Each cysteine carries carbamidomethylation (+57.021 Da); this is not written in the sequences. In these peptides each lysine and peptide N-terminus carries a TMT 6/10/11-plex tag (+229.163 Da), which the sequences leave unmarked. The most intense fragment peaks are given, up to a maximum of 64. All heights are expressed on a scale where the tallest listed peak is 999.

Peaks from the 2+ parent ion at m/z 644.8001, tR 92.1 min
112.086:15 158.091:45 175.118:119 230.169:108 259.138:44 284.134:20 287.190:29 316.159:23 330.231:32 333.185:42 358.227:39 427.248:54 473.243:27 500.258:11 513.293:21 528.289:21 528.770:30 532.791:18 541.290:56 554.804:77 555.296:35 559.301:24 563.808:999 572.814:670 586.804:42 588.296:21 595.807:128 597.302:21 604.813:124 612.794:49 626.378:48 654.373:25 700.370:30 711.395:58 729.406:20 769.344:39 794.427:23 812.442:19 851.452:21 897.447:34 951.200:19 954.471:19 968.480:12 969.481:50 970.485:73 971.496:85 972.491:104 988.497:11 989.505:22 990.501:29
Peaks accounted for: 175.12 is y1; 333.19 is y3; 287.19 is b1; 358.23 is b2; 158.09 is y1-NH3; 259.14 is y2-NH3; 316.16 is y3-NH3; 473.24 is y5-CH4SO; 700.37 is y7-CH4SO; 427.25 is b3-H3PO4; 541.29 is b4-H3PO4; 654.37 is b5-H3PO4; 711.40 is b6-H3PO4; 330.23 is a2; 595.81 is prec-H3PO4^2; 112.09 is Imm-R-NH3; 230.17 is intact tag
Peptide candidates:
1. GAS[Phospho]NLGM[Oxidation]GTR	0.99
Modified residues: phosphorylation on S3 and oxidation on M7; Calculated mass: 1287.5845 Da; Precursor error: +0.9 ppm; Matched intensity: 24%; Backbone bonds with an ion: 4 of 9; From protein: Nephrocystin 3-like N-terminal domain-containing protein (CHLRE_03g159350v5, A0A2K3DW96); Residues: 1723-1732; Organism: Chlamydomonas reinhardtii; Stretches of unproven order: S3-M7, G8-T9

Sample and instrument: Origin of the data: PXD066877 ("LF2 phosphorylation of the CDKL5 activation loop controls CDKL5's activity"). Species sampled: Chlamydomonas reinhardtii. Conditions of this sample: method: TMT 6-plex, Q Exactive Plus. Digest: trypsin. The experiment used HCD for fragmentation.